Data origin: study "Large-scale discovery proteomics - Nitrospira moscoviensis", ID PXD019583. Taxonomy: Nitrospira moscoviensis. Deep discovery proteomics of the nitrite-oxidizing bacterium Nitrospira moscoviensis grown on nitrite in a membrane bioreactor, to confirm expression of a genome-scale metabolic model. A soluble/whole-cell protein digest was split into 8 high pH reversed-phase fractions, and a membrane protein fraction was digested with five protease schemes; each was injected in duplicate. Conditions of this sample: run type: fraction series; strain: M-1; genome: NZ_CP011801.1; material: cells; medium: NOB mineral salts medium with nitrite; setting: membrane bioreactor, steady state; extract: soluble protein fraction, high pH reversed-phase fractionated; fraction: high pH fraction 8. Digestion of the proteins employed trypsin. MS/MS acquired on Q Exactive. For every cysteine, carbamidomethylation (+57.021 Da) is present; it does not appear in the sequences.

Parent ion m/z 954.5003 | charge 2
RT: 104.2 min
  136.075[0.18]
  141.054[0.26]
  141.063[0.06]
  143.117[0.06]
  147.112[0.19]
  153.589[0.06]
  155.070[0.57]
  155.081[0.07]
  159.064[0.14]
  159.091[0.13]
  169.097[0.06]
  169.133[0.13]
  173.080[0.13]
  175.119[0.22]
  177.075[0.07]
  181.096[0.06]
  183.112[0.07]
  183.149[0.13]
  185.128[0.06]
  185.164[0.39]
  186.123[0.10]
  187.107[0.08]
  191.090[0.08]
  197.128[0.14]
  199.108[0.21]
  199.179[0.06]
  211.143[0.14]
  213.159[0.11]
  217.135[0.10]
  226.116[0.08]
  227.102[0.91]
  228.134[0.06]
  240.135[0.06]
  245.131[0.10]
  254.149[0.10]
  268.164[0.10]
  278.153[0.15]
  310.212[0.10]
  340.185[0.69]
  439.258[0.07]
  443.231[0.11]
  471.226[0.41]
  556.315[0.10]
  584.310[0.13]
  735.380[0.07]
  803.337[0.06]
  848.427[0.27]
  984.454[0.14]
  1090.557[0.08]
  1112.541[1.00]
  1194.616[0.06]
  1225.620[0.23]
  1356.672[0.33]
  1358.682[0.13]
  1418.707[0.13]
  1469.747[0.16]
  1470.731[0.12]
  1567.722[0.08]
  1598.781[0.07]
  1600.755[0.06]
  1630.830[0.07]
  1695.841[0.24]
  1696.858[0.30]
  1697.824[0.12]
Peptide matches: {"IVPEIMIPLVGMVSEMK and a sodium ion in place of a proton (+21.982 Da), position not fixed by the fragments": "90%"}
Protein match: Pyruvate, phosphate dikinase (ppdK, A0A0K2GF53); Residues: 724-740; Organism: Nitrospira moscoviensis; Neutral mass: 1906.986 Da
Peaks accounted for:
- y(1)+, 147.112
- y(2)+, 278.153
- y(7)+, 803.337
- y(10)+, 1112.541
- y(11)+, 1225.620
- y(12)+, 1356.672
- y(13)+, 1469.747
- y(13)++, 735.380
- y(14)+, 1598.781
- y(15)+, 1695.841
- y(15)++, 848.427
- b(2)+, 213.159
- b(3)+, 310.212
- b(4)+, 439.258
- b(15)+, 1630.830
- a(2)+, 185.164
- int. PEI, 340.185
- int. PEIM, 471.226
- int. PEIMI, 584.310
- y(15)+ M+1, 1696.858